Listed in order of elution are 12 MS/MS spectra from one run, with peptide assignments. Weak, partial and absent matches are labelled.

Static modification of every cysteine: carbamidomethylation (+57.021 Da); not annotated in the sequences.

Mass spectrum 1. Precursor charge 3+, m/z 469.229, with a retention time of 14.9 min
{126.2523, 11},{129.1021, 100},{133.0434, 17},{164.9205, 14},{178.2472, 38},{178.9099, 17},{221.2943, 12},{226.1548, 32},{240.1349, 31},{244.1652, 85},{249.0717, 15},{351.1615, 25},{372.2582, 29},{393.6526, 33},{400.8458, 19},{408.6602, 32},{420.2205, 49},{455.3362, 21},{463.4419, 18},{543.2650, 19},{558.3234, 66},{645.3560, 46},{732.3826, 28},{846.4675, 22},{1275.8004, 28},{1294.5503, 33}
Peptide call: QKEQCSSGEKPK (confidence 0.90)
Formula: C56H96N18O22S
Theoretical neutral mass: 1404.6667 Da
Observed mass: 1404.665 Da
Peak annotations: y1-H2O = 129.1021, C(cam) immonium = 133.0434, y2-H2O = 226.1548, b2-NH3 = 240.1349, y2 = 244.1652, y3 = 372.2582, y5 = 558.3234, y6 = 645.3560, y7 = 732.3826

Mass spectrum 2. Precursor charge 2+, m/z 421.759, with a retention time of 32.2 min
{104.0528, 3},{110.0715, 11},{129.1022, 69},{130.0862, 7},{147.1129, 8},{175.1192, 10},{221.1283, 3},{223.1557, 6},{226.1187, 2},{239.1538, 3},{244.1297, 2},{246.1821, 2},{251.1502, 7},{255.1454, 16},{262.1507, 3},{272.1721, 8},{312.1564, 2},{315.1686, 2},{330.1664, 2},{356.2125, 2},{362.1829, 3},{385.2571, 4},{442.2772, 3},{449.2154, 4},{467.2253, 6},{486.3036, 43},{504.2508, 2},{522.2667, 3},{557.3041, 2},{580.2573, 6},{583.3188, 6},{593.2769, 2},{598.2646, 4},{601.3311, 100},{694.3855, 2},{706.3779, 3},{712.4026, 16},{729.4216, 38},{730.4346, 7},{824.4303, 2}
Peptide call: IKDTLPR (confidence 0.98)
Formula: C37H67N11O11
Theoretical neutral mass: 841.5022 Da
Observed mass: 841.503 Da
Peak annotations: y1 = 175.1192, KD internal = 244.1297, y2-NH3 = 255.1454, y2 = 272.1721, DTL-H2O internal = 312.1564, DTL internal = 330.1664, y6-H2O++ = 356.2125, y3 = 385.2571, y4 = 486.3036, y5-H2O = 583.3188, y5 = 601.3311, y6-NH3 = 712.4026, y6 = 729.4216

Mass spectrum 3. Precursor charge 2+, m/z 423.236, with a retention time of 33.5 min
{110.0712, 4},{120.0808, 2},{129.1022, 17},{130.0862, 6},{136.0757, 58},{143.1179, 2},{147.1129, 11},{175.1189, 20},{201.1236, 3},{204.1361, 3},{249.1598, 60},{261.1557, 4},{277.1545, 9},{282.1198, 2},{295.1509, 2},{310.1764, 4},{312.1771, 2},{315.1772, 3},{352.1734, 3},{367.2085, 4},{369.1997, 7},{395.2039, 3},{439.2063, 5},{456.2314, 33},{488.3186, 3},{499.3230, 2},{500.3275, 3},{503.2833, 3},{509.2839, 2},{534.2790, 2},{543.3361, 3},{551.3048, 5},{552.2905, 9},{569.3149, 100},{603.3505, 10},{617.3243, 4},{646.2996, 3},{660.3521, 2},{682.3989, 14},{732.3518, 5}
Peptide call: YILSGHR (confidence 0.98)
Formula: C38H60N12O10
Theoretical neutral mass: 844.4555 Da
Observed mass: 844.457 Da
Peak annotations: H immonium = 110.0712, Y immonium = 136.0757, y1 = 175.1189, LS internal = 201.1236, a2 = 249.1598, b2 = 277.1545, SGH internal = 282.1198, y2-NH3 = 295.1509, y2 = 312.1771, y3-NH3 = 352.1734, y3 = 369.1997, LSGH internal = 395.2039, y4-NH3 = 439.2063, y4 = 456.2314, y5-H2O = 551.3048, y5-NH3 = 552.2905, y5 = 569.3149, y6 = 682.3989
Likely interfering peptide: LDNELGGK (2+, m/z 423.22): y1 = 147.1129, y2 = 204.1361, y3 = 261.1557, y5 = 503.2833, y6 = 617.3243, y7 = 732.3518

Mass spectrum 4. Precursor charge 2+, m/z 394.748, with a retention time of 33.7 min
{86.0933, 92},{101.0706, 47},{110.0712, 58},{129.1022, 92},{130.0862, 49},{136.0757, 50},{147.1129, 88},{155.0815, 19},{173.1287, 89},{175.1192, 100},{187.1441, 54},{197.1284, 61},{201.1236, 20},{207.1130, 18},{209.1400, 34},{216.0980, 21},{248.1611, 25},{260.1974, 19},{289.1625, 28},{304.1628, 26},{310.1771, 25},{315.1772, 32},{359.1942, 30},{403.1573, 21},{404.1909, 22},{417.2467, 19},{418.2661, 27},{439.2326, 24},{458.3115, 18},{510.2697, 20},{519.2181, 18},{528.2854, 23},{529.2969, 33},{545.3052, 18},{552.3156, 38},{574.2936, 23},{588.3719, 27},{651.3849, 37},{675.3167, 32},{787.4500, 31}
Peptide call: no reliable match
Observed mass: 787.481 Da

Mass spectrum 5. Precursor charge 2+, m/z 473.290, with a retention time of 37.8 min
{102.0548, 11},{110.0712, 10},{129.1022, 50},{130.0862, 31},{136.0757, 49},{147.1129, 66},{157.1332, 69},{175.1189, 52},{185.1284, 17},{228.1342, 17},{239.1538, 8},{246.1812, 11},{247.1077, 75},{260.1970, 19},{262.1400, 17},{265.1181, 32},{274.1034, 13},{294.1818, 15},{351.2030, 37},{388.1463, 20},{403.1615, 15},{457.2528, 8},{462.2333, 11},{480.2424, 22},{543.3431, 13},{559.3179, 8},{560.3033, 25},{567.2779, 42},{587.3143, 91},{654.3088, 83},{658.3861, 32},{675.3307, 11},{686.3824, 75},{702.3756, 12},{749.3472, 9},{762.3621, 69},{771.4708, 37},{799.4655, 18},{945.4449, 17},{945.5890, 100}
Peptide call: RLTSEVIK (confidence 0.60); or anything else (confidence 0.40)
Observed mass: 944.565 Da
Peak annotations: E immonium = 102.0548, y1-H2O = 129.1022, y1-NH3 = 130.0862, y1 = 147.1129, y2 = 260.1970, a5 = 559.3179, b5 = 587.3143, a6 = 658.3861, b6 = 686.3824, a7 = 771.4708, b7 = 799.4655
Likely interfering peptide: EYSSEGFK (2+, m/z 473.71): y2 = 294.1818, y3 = 351.2030, y4 = 480.2424, y5 = 567.2779, y6 = 654.3088

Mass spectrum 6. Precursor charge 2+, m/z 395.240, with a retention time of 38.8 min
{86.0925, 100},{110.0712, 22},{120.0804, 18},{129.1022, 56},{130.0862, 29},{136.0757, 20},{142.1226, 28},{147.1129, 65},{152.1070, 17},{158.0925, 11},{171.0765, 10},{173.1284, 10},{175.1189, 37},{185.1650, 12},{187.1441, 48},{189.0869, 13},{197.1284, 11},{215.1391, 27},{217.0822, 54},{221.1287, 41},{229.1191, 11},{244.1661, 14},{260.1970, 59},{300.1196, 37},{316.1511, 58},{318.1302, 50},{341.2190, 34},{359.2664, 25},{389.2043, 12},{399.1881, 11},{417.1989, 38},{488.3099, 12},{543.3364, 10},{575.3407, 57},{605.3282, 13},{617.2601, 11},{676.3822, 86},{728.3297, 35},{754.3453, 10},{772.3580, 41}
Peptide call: LTSEVIK (confidence 0.95)
Formula: C35H64N8O12
Theoretical neutral mass: 788.4644 Da
Observed mass: 788.465 Da
Peak annotations: y1-H2O = 129.1022, y1-NH3 = 130.0862, y1 = 147.1129, a2 = 187.1441, b2-H2O = 197.1284, b2 = 215.1391, y2 = 260.1970, TSE-H2O internal = 300.1196, SEV internal = 316.1511, TSE internal = 318.1302, y3 = 359.2664, TSEV internal = 417.1989, y4 = 488.3099, y5 = 575.3407, y6 = 676.3822

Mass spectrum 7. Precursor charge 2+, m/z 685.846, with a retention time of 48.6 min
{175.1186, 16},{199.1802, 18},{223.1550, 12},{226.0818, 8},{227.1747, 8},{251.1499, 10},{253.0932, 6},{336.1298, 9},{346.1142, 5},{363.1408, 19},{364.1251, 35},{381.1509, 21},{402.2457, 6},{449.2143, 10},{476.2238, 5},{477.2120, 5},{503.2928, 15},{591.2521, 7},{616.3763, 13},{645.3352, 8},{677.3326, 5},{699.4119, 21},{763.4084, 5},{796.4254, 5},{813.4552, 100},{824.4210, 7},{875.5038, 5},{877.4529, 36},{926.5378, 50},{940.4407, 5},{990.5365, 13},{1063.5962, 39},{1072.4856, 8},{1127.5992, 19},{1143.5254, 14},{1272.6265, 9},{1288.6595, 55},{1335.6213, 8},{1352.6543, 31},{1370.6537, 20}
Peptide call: QDHINM[+15.9949]ITNLR (confidence 0.99)
Formula: C56H95N19O19S
Theoretical neutral mass: 1369.6772 Da
Observed mass: 1369.677 Da
Peak annotations: y1 = 175.1186, b2-H2O = 226.0818, b3-H2O = 363.1408, b3-NH3 = 364.1251, b3 = 381.1509, y3 = 402.2457, b4-H2O = 476.2238, b4-NH3 = 477.2120, y4 = 503.2928, b5-NH3 = 591.2521, y5 = 616.3763, prec-NH3++ = 677.3326, y6-CH4SO = 699.4119, y6 = 763.4084, y7-CH4SO = 813.4552, y7 = 877.4529, y8-CH4SO = 926.5378, y8 = 990.5365, y9-CH4SO = 1063.5962, y9 = 1127.5992

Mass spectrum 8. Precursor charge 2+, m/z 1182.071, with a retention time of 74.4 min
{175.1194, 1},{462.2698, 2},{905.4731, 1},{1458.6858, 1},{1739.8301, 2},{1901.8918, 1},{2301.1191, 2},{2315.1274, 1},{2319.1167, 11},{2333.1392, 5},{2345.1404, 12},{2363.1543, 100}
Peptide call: not identified
Observed mass: 2362.127 Da

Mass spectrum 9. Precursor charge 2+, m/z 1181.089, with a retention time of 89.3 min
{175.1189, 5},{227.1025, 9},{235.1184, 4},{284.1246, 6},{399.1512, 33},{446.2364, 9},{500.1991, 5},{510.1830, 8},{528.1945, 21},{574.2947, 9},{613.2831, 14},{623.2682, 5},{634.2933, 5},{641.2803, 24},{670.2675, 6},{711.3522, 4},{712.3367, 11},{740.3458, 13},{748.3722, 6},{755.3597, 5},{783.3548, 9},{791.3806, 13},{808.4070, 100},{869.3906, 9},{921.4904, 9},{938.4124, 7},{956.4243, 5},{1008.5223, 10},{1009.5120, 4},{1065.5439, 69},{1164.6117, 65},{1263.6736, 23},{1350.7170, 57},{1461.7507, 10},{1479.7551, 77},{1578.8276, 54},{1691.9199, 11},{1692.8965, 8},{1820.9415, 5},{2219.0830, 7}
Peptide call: AAPEGDELVESVVGSIPHQAAER (confidence 0.99)
Formula: C100H161N29O37
Theoretical neutral mass: 2360.1608 Da
Observed mass: 2360.163 Da
Peak annotations: y1 = 175.1189, PE internal = 227.1025, PH internal = 235.1184, PEG internal = 284.1246, PEGD internal = 399.1512, y4 = 446.2364, PEGDE internal = 528.1945, y5 = 574.2947, PHQAAE internal = 634.2933, PEGDEL internal = 641.2803, b7 = 670.2675, y6 = 711.3522, a8 = 755.3597, b8 = 783.3548, y7-NH3 = 791.3806, y7 = 808.4070, y8 = 921.4904, y9 = 1008.5223, y10 = 1065.5439, y11 = 1164.6117, y12 = 1263.6736, y13 = 1350.7170, y14-H2O = 1461.7507, y14 = 1479.7551, y15 = 1578.8276, y16 = 1691.9199, y17 = 1820.9415, y21 = 2219.0830

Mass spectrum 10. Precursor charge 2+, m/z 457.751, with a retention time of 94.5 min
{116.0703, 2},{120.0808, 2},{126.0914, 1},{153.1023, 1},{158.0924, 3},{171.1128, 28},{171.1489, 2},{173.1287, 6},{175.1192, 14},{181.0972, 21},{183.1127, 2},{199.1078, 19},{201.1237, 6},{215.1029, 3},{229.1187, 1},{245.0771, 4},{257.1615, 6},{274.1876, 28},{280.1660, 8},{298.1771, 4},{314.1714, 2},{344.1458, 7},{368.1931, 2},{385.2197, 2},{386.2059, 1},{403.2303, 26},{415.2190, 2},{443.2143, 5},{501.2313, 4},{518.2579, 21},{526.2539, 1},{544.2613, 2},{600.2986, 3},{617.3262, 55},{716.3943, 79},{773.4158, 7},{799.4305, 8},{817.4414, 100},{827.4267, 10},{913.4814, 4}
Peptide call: DVLTDPVR (confidence 0.50); or anything else (confidence 0.50)
Observed mass: 913.487 Da
Peak annotations: y1-NH3 = 158.0924, y1 = 175.1192, b2 = 215.1029, y2-NH3 = 257.1615, y2 = 274.1876, b5-H2O = 526.2539, b5 = 544.2613

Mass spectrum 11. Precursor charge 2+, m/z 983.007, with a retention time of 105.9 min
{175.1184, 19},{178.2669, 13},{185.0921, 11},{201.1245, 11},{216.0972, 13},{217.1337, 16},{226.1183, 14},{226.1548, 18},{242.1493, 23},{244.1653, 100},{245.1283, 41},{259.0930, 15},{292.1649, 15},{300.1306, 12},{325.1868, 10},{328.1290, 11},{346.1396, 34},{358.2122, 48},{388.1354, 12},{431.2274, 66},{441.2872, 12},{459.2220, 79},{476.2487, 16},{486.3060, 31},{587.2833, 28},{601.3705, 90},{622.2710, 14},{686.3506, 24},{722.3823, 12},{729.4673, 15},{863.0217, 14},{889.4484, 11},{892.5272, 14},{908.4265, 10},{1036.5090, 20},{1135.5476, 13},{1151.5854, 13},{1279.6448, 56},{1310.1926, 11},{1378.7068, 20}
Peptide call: [-17.0265]-QSFLQVEEEYKPFLPK (confidence 0.99)
Formula: C94H137N19O27
Theoretical neutral mass: 1963.9931 Da
Observed mass: 1963.999 Da
Peak annotations: PF-CO internal = 217.1337, y2-H2O = 226.1548, LQ internal = 242.1493, y2 = 244.1653, PF internal = 245.1283, EE internal = 259.0930, YK internal = 292.1649, b3-H2O = 328.1290, b3 = 346.1396, PFL internal = 358.2122, EEE internal = 388.1354, a4 = 431.2274, b4 = 459.2220, SFLQ internal = 476.2487, y4-H2O = 486.3060, b5 = 587.2833, y5 = 601.3705, b6 = 686.3506, y6 = 729.4673, y7 = 892.5272, y10 = 1279.6448

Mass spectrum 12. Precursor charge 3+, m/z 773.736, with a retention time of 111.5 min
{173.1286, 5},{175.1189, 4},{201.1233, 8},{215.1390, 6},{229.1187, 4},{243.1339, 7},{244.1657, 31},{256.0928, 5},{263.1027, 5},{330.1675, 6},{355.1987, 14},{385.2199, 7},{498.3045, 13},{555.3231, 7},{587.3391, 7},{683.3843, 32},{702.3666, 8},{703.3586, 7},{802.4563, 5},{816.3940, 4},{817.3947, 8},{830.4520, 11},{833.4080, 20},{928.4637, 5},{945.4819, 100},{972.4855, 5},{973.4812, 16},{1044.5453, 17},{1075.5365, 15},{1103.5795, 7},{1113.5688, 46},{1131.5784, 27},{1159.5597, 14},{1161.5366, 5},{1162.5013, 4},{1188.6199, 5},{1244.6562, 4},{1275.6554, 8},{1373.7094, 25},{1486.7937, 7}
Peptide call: not identified
Observed mass: 2318.186 Da

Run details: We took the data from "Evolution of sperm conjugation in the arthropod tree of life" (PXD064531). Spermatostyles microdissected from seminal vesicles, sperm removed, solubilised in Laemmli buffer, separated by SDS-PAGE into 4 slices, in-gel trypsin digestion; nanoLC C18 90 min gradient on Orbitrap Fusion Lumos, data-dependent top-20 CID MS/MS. Conditions of this sample: organism: Cuerna striata; material: spermatostyles (pooled from several males); extract: SDS-PAGE gel slice, in-gel tryptic digest; fraction: gel slice 2. The proteins underwent trypsin digestion. Mass spectrometer: Orbitrap Fusion Lumos.